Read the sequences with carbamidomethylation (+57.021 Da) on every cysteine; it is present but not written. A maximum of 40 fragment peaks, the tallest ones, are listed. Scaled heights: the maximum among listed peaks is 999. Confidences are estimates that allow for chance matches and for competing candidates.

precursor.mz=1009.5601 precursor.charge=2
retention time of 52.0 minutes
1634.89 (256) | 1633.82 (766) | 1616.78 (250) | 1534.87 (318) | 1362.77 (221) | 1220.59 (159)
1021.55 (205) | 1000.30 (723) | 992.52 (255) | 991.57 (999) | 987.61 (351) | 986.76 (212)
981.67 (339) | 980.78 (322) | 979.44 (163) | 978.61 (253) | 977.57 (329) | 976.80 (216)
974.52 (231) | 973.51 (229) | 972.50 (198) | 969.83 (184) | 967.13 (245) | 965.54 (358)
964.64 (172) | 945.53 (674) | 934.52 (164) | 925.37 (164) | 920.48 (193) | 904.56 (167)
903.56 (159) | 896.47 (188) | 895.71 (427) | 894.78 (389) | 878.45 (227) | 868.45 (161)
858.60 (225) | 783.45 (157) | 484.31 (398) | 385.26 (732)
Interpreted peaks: [(385.26, "y3"), (858.60, "y7"), (1021.55, "y8"), (1362.77, "y12"), (1534.87, "y14"), (868.45, "y16^2"), (903.56, "y17^2"), (1633.82, "b16"), (1616.78, "b16-17"), (484.31, "y4 or b5"), (1000.30, "prec-18^2"), (1634.89, "b16 iso1")]
Best hit: IVAAETAGNGLYNFIVPLR (fairly confident)
PTMs: none
Precursor mass error: +3.0 ppm
Bonds covered: 7 of 18
Measured neutral mass: 2017.106 Da
Specificity: one end was not made by the enzyme
Order taken from the database: I1-V2, A4-E5, T6-A7, G8-L11, N13-V16, P17-R19

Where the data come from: Conditions of this sample: run type: standard; material: synthetic tryptic peptide pool. Instrument: Orbitrap Fusion ETD; fragmentation: CID. Fragments were measured at unit resolution, so match them within 0.5 m/z. The peptides are synthetic standards.